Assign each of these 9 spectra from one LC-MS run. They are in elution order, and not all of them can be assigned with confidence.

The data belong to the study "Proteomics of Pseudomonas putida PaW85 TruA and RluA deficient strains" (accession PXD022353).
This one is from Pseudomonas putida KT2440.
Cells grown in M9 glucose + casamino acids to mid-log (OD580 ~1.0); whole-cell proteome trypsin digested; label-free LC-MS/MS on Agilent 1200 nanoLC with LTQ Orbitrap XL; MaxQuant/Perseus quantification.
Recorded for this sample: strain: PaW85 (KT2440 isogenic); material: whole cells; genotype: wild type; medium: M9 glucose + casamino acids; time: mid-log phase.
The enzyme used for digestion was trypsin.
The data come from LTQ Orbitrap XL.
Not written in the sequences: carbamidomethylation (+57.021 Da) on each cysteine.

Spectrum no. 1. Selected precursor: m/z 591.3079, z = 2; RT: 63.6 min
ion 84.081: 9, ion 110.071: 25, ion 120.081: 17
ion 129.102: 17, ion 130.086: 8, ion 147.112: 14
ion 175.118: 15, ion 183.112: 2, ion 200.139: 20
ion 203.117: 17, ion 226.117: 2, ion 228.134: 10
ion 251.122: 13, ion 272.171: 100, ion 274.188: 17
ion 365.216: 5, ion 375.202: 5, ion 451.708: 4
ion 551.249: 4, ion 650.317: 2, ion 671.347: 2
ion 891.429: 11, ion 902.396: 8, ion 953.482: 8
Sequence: QVGPQGNLDPR via the M+1 peak, 0.85
Theoretical neutral mass: 1179.5996 Da
From protein: histidine kinase (PP_2356, Q88KD4)
Ion assignments: 272.17: y2, 200.14: a2, 175.12: y1, 891.43: b9-H2O, 228.13: b2, 953.48: y9, 671.35: y6, 226.12: internal PQ

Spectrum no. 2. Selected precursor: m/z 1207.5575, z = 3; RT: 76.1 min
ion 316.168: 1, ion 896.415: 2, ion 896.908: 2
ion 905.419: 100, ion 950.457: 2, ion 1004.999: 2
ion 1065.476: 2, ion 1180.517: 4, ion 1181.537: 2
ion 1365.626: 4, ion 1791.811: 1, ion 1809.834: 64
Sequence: QQM[Oxidation]AVGQSLFVEDMNDEIQTQMERYGEVAQK via the M+2 peak, 0.20 or QQMAVGQSLFVEDMNDEIQTQM[Oxidation]ERYGEVAQK via the M+2 peak, 0.20 or QQMAVGQSLFVEDM[Oxidation]NDEIQTQMERYGEVAQK via the M+2 peak, 0.15
These differ only in where the modification sits.
Ion assignments, assuming the first: 1809.83: prec++

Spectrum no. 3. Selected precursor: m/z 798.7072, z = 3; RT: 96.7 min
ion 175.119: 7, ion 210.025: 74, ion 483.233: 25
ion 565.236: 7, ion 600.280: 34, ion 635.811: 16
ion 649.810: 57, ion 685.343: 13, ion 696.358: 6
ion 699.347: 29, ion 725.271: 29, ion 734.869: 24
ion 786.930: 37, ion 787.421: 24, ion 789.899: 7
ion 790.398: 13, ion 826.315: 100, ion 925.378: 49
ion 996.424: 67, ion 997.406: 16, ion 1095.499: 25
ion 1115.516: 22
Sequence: MKEGIHPNYEVVAVTCSCGNK via the M+1 peak, 0.85
Theoretical neutral mass: 2392.0974 Da
From protein: Large ribosomal subunit protein bL31 (rpmE, Q88CU3)
Ion assignments: 826.32: y7, 996.42: y9, 649.81: b11++, 925.38: y8, 600.28: b10++, 725.27: y6, 699.35: b12++, 1095.50: y10, 734.87: b13++, 565.24: y5, 696.36: b6

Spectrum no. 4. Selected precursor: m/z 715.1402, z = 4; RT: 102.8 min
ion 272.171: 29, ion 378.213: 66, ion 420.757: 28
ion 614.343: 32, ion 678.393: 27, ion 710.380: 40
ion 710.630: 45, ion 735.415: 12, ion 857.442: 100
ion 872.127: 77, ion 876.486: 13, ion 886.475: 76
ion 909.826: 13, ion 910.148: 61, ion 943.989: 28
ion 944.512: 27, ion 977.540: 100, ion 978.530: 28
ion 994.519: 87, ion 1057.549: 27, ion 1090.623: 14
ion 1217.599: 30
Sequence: KIYVGHGITTSVEDKHITYALRPEK via the M+2 peak, 0.90
Theoretical neutral mass: 2854.5341 Da
From protein: Spermidine/putrescine import ATP-binding protein PotA (spuF, Q88CK1)
Ion assignments: 977.54: y8, 994.52: y17++, 872.13: y23+++, 378.21: b7++, 710.63: prec-NH3++++ isotope, 710.38: prec-NH3++++, 614.34: y10++, 272.17: b5-H2O++, 943.99: y16++, 678.39: y11++, 1090.62: y9, 876.49: y7, 909.83: y24+++

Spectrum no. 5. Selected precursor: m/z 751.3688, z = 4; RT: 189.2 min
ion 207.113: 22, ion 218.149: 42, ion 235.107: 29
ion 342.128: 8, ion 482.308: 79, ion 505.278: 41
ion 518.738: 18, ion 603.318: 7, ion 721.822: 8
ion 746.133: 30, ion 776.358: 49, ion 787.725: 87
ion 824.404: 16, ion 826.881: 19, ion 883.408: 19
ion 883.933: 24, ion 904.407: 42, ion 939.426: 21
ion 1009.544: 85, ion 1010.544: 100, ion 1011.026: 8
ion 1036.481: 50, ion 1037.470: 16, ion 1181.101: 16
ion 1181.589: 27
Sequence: FGIDESQEHYHVPLLISPYSYSTYR via the M+1 peak, 0.60
Ion assignments: 1036.48: y8, 776.36: y6, 939.43: y7, 826.88: b14++, 518.74: y8++, 721.82: b12++

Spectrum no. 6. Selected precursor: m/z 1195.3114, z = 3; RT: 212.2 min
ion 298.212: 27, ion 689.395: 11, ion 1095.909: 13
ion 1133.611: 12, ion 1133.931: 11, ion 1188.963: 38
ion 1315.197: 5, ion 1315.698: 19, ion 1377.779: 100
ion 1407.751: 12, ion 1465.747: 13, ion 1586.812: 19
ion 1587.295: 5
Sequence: ALLLNQDGKTEEALELLESHPAQNGEVAPILLR via the M+2 peak, 0.45 or ALLLN[Deamidated]QDGKTEEALELLESHPAQNGEVAPILLR via the M+1 peak, 0.10
Deamidation and a 13C precursor both add about 1 Da.
Ion assignments, assuming the first: 1377.78: y13, 1188.96: prec-NH3+++, 298.21: b3, 1315.70: y24++ isotope, 1407.75: y26++, 689.40: y13++, 1315.20: y24++

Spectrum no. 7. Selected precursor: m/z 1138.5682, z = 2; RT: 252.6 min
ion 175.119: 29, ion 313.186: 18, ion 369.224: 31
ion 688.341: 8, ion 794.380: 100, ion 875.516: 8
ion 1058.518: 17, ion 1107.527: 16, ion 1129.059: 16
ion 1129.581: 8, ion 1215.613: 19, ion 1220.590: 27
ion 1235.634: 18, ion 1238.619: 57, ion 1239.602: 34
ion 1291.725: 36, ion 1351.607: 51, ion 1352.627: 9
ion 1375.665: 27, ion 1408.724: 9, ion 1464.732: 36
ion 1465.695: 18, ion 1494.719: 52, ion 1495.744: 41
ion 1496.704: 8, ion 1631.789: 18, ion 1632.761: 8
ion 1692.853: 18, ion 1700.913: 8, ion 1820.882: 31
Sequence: QALAAGADIIMLDELSLDEMR via the M+1 peak, 0.90
Theoretical neutral mass: 2274.1236 Da
From protein: Probable nicotinate-nucleotide pyrophosphorylase [carboxylating] (nadC, Q88PR1)
Ion assignments: 1351.61: y11, 1464.73: y12, 1820.88: y16, 175.12: y1, 1220.59: y10, 313.19: b3, 1129.06: prec-H2O++

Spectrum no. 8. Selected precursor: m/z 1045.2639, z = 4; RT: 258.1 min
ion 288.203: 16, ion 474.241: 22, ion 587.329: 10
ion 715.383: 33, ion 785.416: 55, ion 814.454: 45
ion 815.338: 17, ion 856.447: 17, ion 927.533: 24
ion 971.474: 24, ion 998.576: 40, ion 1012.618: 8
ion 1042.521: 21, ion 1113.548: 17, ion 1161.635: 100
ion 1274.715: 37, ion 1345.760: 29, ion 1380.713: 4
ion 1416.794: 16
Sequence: LRGVESFGMLCSAAELQISEENDGLLELAADAPVGEDIR via the M+3 peak, 0.55
Ion assignments: 785.42: y7, 971.47: y9, 1042.52: y10, 1113.55: y11, 856.45: y8, 288.20: y2

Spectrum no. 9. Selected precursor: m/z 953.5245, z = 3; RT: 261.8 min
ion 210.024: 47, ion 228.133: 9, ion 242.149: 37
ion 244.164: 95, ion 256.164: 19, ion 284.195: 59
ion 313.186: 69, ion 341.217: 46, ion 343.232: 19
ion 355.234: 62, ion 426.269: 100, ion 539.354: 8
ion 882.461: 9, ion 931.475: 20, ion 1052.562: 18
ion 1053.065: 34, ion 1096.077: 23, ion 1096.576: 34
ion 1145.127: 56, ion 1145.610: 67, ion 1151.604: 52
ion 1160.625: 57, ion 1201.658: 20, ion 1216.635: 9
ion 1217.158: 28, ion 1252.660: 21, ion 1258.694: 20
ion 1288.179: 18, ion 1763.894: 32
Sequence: AVIAAIQ[Deamidated]SGALVGAETEHLDIINLDVPK, 0.75 or AVIAAIQSGALVGAETEHLDIINLDVPK via the M+1 peak, 0.10
Deamidation and a 13C precursor both add about 1 Da.
From protein: Phosphoenolpyruvate carboxykinase (ATP) (pckA, A5VX32)
Ion assignments, assuming the first: 426.27: b5, 244.16: y2, 355.23: b4, 284.20: b3, 1151.60: y22-H2O++, 341.22: internal IIN, 242.15: internal GAL, 1053.07: y20++ isotope, 1096.58: y21++ isotope, 1763.89: y16, 1096.08: y21++, 1252.66: y24++, 256.16: internal IAA, 343.23: y3, 1052.56: y20++, 1288.18: y25++, 228.13: internal IN, 882.46: y16++, 539.35: b6